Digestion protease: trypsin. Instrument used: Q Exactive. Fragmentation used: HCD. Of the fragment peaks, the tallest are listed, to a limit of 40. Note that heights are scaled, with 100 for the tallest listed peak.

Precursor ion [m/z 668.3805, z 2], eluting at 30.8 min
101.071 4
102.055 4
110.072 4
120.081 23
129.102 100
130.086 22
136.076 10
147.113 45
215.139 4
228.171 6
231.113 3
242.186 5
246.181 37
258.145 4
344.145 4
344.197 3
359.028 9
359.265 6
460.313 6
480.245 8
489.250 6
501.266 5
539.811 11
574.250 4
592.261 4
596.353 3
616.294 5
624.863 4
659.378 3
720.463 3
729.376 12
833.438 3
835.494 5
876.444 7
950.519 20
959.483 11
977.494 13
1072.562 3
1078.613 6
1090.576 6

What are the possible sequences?
SGLKDDLFTIVK - firm

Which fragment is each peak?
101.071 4 ?
102.055 4 ?
110.072 4 ?
120.081 23 immonium F
129.102 100 y(1)-H2O
130.086 22 y(1)-NH3
136.076 10 ?
147.113 45 y(1)
215.139 4 TI internal
228.171 6 y(2)-H2O
231.113 3 ?
242.186 5 LK internal
246.181 37 y(2)
258.145 4 b(3)
344.145 4 DDL internal
344.197 3 ?
359.028 9 ?
359.265 6 y(3)
460.313 6 y(4)
480.245 8 b(9)-H2O++
489.250 6 b(9)++
501.266 5 b(5)
539.811 11 y(9)++
574.250 4 ?
592.261 4 ?
596.353 3 y(10)++
616.294 5 b(6)
624.863 4 y(11)++
659.378 3 precursor-H2O++
720.463 3 y(6)
729.376 12 b(7)
833.438 3 ?
835.494 5 y(7)
876.444 7 b(8)
950.519 20 y(8)
959.483 11 b(9)-H2O
977.494 13 b(9)
1072.562 3 b(10)-H2O
1078.613 6 y(9)
1090.576 6 b(10)

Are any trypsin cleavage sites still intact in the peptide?
1 found, after K4.

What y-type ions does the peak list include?
y1, y2, y3, y4, y6, y7, y8, y9, y10 and y11.

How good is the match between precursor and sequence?
The error is +1.4 ppm relative to the theoretical m/z of 668.3796.

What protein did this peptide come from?
DUF368 domain-containing protein (Cthe_2510, A3DID3, Acetivibrio thermocellus), residues 3 to 14.